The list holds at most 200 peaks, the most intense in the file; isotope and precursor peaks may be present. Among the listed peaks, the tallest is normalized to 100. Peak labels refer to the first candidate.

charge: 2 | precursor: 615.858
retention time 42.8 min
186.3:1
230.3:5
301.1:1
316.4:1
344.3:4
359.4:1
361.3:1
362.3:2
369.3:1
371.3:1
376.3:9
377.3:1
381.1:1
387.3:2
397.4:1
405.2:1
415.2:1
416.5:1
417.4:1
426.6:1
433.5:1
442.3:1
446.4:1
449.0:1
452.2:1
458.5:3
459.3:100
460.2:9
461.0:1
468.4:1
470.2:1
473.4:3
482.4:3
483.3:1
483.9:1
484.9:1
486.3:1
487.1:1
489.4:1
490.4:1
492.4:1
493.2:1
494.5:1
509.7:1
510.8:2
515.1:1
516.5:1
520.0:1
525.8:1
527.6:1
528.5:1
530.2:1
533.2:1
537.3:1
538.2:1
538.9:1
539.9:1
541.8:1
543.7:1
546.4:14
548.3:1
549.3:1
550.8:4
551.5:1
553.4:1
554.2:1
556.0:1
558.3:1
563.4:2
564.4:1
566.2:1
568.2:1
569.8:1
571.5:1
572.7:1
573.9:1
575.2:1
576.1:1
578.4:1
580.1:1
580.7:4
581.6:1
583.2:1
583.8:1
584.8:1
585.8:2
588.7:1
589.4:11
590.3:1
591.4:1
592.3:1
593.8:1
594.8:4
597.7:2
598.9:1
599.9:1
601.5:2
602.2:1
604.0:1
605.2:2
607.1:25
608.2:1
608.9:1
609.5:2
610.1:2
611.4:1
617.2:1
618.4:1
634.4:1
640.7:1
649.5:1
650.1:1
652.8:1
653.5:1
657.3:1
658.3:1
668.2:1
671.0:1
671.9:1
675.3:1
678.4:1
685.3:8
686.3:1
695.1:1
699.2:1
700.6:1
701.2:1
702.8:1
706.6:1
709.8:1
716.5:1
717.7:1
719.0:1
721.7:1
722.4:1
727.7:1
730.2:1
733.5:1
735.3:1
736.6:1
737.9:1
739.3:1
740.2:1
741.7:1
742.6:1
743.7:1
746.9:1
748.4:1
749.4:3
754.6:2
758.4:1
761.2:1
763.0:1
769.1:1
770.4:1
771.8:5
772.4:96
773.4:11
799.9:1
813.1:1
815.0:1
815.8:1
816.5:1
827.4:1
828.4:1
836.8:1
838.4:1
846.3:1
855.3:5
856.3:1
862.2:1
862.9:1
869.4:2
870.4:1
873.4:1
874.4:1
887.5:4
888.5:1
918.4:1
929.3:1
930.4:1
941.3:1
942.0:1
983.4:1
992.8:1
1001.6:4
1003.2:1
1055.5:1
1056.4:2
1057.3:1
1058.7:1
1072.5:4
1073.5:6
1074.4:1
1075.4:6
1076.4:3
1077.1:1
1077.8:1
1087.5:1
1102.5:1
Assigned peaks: y1 = 376.3, y3 = 546.4, y5 = 772.4, y6 = 887.5, b1 = 344.3, b2 = 459.3, b4 = 685.3, b6 = 855.3, y5-H2O = 754.6, precursor-H2O^2 = 607.1, y1 13C = 377.3, b2 13C = 460.2, b4 13C = 686.3, y5 13C = 773.4, b6 13C = 856.3, y6 13C = 888.5
Rank 1: [+229.1629]-NDPEGIK[+229.1629] (0.95)
Backbone bonds with an ion: 4 of 6; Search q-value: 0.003; Protein match: E3 ubiquitin-protein ligase TTC3 (Ttc3, O88196); Position in protein: 331-337; Protein's organism: Mus musculus; Precursor neutral mass: 1229.701 Da

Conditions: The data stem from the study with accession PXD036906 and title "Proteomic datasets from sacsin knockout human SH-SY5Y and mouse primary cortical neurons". Sample from Mus musculus. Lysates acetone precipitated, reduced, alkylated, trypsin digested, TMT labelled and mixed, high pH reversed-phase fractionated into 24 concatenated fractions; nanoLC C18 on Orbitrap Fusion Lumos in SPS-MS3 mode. Digestion protease: trypsin. Fragmentation technique: CID. MS2 resolution: low (0.5 m/z tolerance).